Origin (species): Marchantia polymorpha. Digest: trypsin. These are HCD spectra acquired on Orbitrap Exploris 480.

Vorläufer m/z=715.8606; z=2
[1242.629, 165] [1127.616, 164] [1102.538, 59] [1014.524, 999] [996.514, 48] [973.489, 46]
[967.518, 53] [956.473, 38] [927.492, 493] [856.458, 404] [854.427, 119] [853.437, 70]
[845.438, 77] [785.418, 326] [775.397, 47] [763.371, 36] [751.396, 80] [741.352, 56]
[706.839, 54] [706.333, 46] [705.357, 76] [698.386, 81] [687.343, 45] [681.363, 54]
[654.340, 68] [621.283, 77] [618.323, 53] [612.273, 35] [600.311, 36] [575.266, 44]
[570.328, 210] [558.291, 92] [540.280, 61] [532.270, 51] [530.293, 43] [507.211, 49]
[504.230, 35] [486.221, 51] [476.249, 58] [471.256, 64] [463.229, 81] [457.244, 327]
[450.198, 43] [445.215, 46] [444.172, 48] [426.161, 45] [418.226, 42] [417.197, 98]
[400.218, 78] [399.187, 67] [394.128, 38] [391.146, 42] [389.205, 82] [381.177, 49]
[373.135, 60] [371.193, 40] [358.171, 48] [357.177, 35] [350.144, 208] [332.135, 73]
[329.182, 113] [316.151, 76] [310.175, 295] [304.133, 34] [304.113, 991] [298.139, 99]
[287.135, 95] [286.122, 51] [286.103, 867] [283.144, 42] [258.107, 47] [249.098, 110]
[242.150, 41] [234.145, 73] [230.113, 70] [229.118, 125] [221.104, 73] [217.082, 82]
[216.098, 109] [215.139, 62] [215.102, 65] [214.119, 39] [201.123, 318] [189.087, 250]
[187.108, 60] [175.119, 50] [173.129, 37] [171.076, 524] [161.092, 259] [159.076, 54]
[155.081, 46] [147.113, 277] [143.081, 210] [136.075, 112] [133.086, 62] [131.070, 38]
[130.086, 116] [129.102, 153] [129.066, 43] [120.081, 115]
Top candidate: STDLSAASQLFYK
Chance of being right: 99%
Not ruled out: -
PTMs: none | Elemental formula: C64H99N15O22 | Calculated monoisotopic mass: 1429.7089 Da | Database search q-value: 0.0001 | From protein: Uncharacterized protein (Mp_5g07670, A0AAF6BFZ8) | Residues: 176-188 | Species: Marchantia polymorpha | Precursor neutral mass: 1429.707 Da | Order taken from the database: S1-T2
What each peak is:
120.081: imm(F)
129.102: y1-H2O
130.086: y1-NH3
136.075: imm(Y)
143.081: internal-AA
147.113: y1
159.076: internal-SA
161.092: a2
171.076: b2-H2O
173.129: internal-LS-CO
189.087: b2
201.123: internal-LS
216.098: internal-SQ
217.082: internal-TD
229.118: internal-DL
230.113: internal-SAA
242.150: internal-QL
286.103: b3-H2O
287.135: internal-ASQ
298.139: internal-DLS-H2O
304.113: b3
310.175: y2
316.151: internal-DLS
329.182: internal-SQL
358.171: internal-AASQ
389.205: a4
399.187: b4-H2O
400.218: internal-ASQL
417.197: b4
457.244: y3
476.249: internal-SQLF
486.221: b5-H2O
504.230: b5
570.328: y4
575.266: b6
681.363: y5-NH3
698.386: y5
785.418: y6
856.458: y7
927.492: y8
956.473: b10-H2O
996.514: y9-H2O
1014.524: y9
1127.616: y10
1242.629: y11